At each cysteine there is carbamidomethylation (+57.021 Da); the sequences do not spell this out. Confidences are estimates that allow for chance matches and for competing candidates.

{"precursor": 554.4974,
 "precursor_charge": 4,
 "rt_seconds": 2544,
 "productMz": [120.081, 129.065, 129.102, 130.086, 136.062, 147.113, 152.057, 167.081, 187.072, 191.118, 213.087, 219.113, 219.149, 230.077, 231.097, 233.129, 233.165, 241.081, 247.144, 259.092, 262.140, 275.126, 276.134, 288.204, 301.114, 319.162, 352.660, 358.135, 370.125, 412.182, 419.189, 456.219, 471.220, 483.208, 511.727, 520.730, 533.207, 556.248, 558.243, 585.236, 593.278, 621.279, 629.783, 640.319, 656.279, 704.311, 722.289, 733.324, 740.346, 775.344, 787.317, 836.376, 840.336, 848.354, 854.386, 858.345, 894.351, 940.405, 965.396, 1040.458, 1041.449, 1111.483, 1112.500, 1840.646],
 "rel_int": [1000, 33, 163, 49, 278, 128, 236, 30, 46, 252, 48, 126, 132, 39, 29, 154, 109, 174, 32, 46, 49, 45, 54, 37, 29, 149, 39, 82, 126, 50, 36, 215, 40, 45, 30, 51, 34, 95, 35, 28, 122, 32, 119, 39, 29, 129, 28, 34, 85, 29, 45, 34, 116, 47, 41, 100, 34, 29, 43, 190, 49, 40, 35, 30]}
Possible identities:
  EEELGDNAVFAGENFHHGDK	firm, 99%
Modified residues: none
Monoisotopic mass: 2213.9614 Da
Share of listed intensity explained: 71%
Backbone bonds with an ion: 14 of 19
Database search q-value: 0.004
Protein: Enolase 1 (ENO1, P00924)
Protein positions: 417-436
Protein's organism: Saccharomyces cerevisiae
Cleavage: one end was not made by the enzyme
Order not shown by the fragments: E3-G5, D6-N7, G12-E13
Ions assigned:
120.081: Imm-F
129.065: int. AG
129.102: y1-18
130.086: y1-17
147.113: y1
187.072: int. GE
191.118: int. FA-28
219.113: int. FA
219.149: int. VF-28
230.077: int. DN
231.097: a2
241.081: b2-18
247.144: int. VF
259.092: b2
262.140: y2
275.126: int. HH
276.134: int. FAG
301.114: int. DNA
319.162: y3
358.135: int. GDNA
370.125: b3-18
419.189: y7-17^2
456.219: y4
483.208: b4-18
511.727: y9-18^2
520.730: y9^2
556.248: y10^2
558.243: b5
593.278: y5
629.783: y11^2
740.346: y6
787.317: b7
836.376: y7-18
840.336: b8-18
854.386: y7
858.345: b8
1040.458: y9
1111.483: y10

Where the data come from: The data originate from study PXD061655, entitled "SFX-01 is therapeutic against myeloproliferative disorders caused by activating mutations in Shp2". The sample was obtained from Mus musculus. The sample: material: CD11b+ myeloid bone marrow cells; genotype: Ptpn11 D61G heterozygous; time: 2 h; medium: serum-free medium; extract: TiO2-enriched phosphopeptides. Proteolysis was carried out with trypsin. Note that the instrument was Q Exactive.